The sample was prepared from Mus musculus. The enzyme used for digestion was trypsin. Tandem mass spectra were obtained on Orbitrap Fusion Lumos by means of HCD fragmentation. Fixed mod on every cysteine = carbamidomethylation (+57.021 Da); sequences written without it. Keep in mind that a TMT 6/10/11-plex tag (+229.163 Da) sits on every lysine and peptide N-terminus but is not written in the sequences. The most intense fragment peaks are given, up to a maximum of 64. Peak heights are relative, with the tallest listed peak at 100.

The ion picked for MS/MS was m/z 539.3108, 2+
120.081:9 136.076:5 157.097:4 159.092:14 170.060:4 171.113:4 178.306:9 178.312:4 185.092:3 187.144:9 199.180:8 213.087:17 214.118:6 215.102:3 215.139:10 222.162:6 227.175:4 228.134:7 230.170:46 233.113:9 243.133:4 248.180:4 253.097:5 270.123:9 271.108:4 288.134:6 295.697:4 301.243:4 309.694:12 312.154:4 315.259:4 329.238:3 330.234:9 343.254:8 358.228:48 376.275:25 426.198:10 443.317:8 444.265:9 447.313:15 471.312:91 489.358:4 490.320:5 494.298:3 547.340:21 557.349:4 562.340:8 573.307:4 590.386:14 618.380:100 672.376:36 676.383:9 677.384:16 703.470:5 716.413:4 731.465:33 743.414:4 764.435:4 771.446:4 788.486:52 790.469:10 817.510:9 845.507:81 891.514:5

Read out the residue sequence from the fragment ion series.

The precursor appears at m/z 539.3108 with charge 2+; its neutral mass is 1076.607 Da.

The b ladder begins at 1.007 (a proton) and is read from the N-terminus:
b1 358.228: +357.221 = Q with the terminal +229.16
b2 471.312: +113.084 = L/I
b3 618.380: +147.068 = F
b4 731.465: +113.085 = L/I
b5 788.486: +57.021 = G
b6 845.507: +57.021 = G
What remains between the final b ion and the whole peptide (MH+, less water)? 214.10 = a gap that may be D + V (this step gives no order)

So far the sequence reads QLFLGG[214.10 Da], with masses in place of the unread parts. Read L as L or I.

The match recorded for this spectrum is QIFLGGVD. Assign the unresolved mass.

VD accounts for the 214.10 gap (calc. 214.095).
Peptide mass: 1076.607 Da (calculated).

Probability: 0.98
Identified fragments: 233.11 y2 +VD; 358.23 b1 +Q; 471.31 b2 +I; 618.38 b3 +F; 731.47 b4 +L; 788.49 b5 +G; 845.51 b6 +G; 215.10 y2-H2O; 330.23 a1; 443.32 a2; 590.39 a3; 703.47 a4; 817.51 a6; 157.10 internal-GV; 171.11 internal-LG; 214.12 internal-GGV; 228.13 internal-LGG; 120.08 F immonium; 230.17 tag ion